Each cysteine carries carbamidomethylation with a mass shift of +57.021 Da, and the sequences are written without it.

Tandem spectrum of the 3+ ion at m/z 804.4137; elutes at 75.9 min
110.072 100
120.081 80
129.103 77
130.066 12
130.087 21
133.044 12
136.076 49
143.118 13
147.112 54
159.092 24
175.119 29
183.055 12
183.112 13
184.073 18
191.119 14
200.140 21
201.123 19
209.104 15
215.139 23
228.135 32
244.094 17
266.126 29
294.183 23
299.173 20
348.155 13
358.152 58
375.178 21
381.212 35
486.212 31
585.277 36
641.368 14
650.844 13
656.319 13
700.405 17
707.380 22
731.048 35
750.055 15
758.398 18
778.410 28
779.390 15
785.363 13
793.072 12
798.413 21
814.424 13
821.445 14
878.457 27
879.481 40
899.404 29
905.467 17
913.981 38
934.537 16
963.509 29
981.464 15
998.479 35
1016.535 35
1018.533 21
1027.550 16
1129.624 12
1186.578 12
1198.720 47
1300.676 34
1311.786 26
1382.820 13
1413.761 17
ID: YGHQVAENVLGNIHTHFISFK (0.99)
Modifications: none
Molecular formula: C111H163N31O30
Error: +0.4 ppm
Matched intensity: 71%
Bonds covered: 16 of 20
Measured neutral mass: 2410.219 Da
Order not fixed by the main ion series: Y1-H3, G11-N12, F17-I18
Fragment matches: 110.072 imm. H; 120.081 imm. F; 129.103 y1-H2O; 130.087 y1-NH3; 136.076 imm. Y; 147.112 y1; 183.112 int. IS-H2O; 200.140 int. QV-CO; 201.123 int. IS; 228.135 int. QV; 244.094 int. EN; 266.126 int. HQ; 294.183 y2; 299.173 int. QVA; 358.152 b3; 381.212 y3; 486.212 b4; 585.277 b5; 641.368 y5; 650.844 y11++; 656.319 b6; 707.380 y12++; 778.410 y6; 785.363 b7; 798.413 prec-H2O+++; 878.457 y15++; 879.481 y7; 899.404 b8; 905.467 y16-NH3++; 913.981 y16++; 963.509 y17++; 998.479 b9; 1016.535 y8; 1018.533 y18-H2O++; 1027.550 y18++; 1129.624 y9; 1300.676 y11; 1413.761 y12

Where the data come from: Origin (species): Danio rerio. Label-free proteomics of the zebrafish gastrointestinal tract to identify proteins underlying sexual dimorphism in digestion, absorption and drug metabolism. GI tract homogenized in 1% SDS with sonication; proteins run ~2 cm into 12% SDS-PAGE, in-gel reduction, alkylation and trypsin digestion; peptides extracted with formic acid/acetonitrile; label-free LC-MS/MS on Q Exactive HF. Experimental condition: material: gastrointestinal tract. Protein digestion was performed with trypsin. Precursors were fragmented using HCD; instrument: Q Exactive HF.